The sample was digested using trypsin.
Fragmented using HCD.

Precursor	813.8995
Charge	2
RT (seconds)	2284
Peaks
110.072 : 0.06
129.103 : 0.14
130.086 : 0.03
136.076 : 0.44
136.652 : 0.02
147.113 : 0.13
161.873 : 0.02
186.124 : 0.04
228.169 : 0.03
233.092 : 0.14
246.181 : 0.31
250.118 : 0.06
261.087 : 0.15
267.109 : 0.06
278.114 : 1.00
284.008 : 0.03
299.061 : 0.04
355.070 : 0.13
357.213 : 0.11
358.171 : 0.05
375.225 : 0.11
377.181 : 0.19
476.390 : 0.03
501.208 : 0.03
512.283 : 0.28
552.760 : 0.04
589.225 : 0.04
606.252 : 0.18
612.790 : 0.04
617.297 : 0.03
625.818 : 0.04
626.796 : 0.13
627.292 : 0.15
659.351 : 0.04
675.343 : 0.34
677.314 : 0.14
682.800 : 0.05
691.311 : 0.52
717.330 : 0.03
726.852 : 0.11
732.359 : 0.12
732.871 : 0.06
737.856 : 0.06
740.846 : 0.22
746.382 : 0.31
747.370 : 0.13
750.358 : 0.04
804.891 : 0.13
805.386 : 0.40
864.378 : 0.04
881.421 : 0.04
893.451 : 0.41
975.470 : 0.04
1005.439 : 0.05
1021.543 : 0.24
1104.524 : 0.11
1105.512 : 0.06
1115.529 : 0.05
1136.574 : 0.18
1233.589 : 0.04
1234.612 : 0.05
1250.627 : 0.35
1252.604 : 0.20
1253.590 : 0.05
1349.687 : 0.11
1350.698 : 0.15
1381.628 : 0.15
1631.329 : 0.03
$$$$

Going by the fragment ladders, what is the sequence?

The neutral mass of the precursor (m/z 813.8995, 2+) is 1625.784 Da.

With water plus a proton (19.018) as the starting point, the y ladder from the C-terminus reads:
y1 147.113: +128.095 = K
y2 246.181: +99.068 = V
y3 375.225: +129.044 = E
y4 512.283: +137.058 = H
y5 659.351: +147.068 = F
y6 746.382: +87.031 = S
y7 893.451: +147.069 = F
y8 1021.543: +128.092 = K
y9 1136.574: +115.031 = D
y10 1250.627: +114.053 = N
y11 1349.687: +99.060 = V
Going from the last y ion to the whole peptide (MH+): 277.10 = perhaps N + Y (order unknown)

b ladder, read from the N-terminal end, beginning with a proton (1.007):
b2 278.114: +277.107 = perhaps N + Y (order unknown)
b3 377.181: +99.067 = V
b5 606.252: +229.071 = perhaps D + N (order unknown)
b7 881.421: +275.169 = perhaps F + K (order unknown)
b9 1115.529: +234.108 = perhaps A + Y, or F + S, or H + P (order unknown)
b11 1381.628: +266.099 = perhaps E + H (order unknown)
MH+ minus water minus the last b ion: 227.15 = perhaps A + R, or K + V (order unknown)

Reading, N- to C-terminus: <277.107>VNDKFSFHEVK (unresolved stretches are given as masses).

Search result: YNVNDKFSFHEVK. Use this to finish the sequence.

Gap 277.107 -> YN (277.106)
The peptide's calculated mass is 1625.784 Da.

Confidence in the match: confident, 99%
Fragment annotation: 110.072 is imm. H | 129.103 is y1-H2O | 130.086 is y1-NH3 | 136.076 is imm. Y | 147.113 is y1 | 228.169 is y2-H2O | 246.181 is y2 | 250.118 is a2 | 261.087 is b2-NH3 | 267.109 is internal HE | 278.114 is b2 | 357.213 is y3-H2O | 358.171 is internal NDK | 375.225 is y3 | 377.181 is b3 | 501.208 is internal SFHE | 512.283 is y4 | 589.225 is b5-NH3 | 606.252 is b5 | 617.297 is y10-NH3²⁺ | 625.818 is y10²⁺ | 626.796 is b10²⁺ | 659.351 is y5 | 675.343 is y11²⁺ | 682.800 is b11-NH3²⁺ | 691.311 is b11²⁺ | 717.330 is b6-NH3 | 732.359 is y12²⁺ | 740.846 is b12²⁺ | 746.382 is y6 | 804.891 is parent-H2O²⁺ | 805.386 is parent-NH3²⁺ | 864.378 is b7-NH3 | 881.421 is b7 | 893.451 is y7 | 1021.543 is y8 | 1115.529 is b9 | 1136.574 is y9 | 1233.589 is y10-NH3 | 1250.627 is y10 | 1349.687 is y11 | 1350.698 is y11+i | 1381.628 is b11